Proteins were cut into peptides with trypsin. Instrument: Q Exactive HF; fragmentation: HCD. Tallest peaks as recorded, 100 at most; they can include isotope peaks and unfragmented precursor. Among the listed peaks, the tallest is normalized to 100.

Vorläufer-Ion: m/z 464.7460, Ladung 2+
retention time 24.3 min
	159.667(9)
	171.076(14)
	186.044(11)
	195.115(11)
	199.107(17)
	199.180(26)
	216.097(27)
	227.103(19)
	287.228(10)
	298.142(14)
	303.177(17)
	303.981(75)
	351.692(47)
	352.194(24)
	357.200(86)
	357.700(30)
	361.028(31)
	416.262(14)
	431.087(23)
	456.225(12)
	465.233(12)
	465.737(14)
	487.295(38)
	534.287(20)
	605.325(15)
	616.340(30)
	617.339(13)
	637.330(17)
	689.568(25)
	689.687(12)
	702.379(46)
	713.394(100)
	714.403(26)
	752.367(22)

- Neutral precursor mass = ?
  Take the m/z, subtract 1.00728, multiply what remains by 2, and you get 927.477 Da.

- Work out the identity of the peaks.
  303.177 y3 +AGR, 416.262 y4 +I, 487.295 y5 +A, 616.340 y6 +E, 713.394 y7 +P, 357.200 y7++, 216.097 b2 +TN, 199.107 int. PE-CO, 227.103 int. PE, 298.142 int. PEA, 357.700 y7++ iso1, 617.339 y6 iso1, 714.403 y7 iso1

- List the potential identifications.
  TNPEAIAGR
Certainty: high, 99%
Lower-ranked matches: none

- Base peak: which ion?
  m/z 713.394, ion y7, the last 7 residues (PEAIAGR), charge 1+.

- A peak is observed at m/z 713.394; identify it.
  The peak at m/z 713.394 is assigned to y7, which represents the last 7 residues (PEAIAGR), charge 1+.

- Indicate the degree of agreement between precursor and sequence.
  m/z calculated: 464.7460. Resulting error: +0.1 ppm.

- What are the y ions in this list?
  y3, y4, y5, y6 and y7.